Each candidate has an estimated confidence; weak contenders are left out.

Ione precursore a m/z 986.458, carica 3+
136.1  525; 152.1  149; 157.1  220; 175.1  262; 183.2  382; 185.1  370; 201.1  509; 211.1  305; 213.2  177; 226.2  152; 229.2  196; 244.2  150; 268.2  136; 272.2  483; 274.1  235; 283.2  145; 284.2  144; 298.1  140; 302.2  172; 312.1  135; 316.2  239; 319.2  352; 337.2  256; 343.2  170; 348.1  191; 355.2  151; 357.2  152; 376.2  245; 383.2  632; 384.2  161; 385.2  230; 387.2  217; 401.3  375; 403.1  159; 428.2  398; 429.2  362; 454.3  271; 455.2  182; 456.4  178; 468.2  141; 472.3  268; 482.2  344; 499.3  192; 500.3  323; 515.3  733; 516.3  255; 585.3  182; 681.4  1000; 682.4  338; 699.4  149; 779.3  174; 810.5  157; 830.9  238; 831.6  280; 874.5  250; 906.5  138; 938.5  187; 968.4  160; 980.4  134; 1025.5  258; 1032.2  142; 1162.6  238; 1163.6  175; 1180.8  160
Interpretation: EVGDVIALSDISPSGAADHSQEPS(+79.97)PVGSR [0.95] or EVGDVIALSDISPSGAADHS(+79.97)QEPSPVGSR [0.05]
The site of the modification is ambiguous.
Chemical formula: C120H194N35O50P
Matched intensity: 48%
Bonds covered: 8 of 28
Protein: Protein Aster-A (Gramd1a, Q8VEF1)
Residues: 246-274
Order taken from the database: E1-V2, G3-D4, I6-P13, S14-E22, P23-S24, P25-V26, G27-S28
Labelled peaks (first sequence):
- y1+, 175.1
- y3+, 319.2
- y5+, 515.3
- y7+, 779.3
- y16++, 831.6
- b2+, 229.2
- b4+, 401.3
- b5+, 500.3
- y2-H2O+, 244.2
- y3-NH3+, 302.2
- y7-H3PO4+, 681.4
- y8-H3PO4+, 810.5
- y9-H3PO4+, 938.5
- y11-H3PO4+, 1162.6
- y18-H3PO4++, 874.5
- y21-H3PO4++, 1032.2
- y24-H3PO4++, 1180.8
- b3-H2O+, 268.2
- b4-H2O+, 383.2
- b5-H2O+, 482.2
- a2+, 201.1
- a5+, 472.3
- y10-H3PO4+ or b21++, 1025.5
- b4-H2O+ iso1, 384.2
- y5+ iso1, 516.3
- y11-H3PO4+ iso1, 1163.6

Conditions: The sample is from Mus musculus. Acquired on Orbitrap Fusion Lumos. The fragment scans are low resolution (about ±0.5 m/z).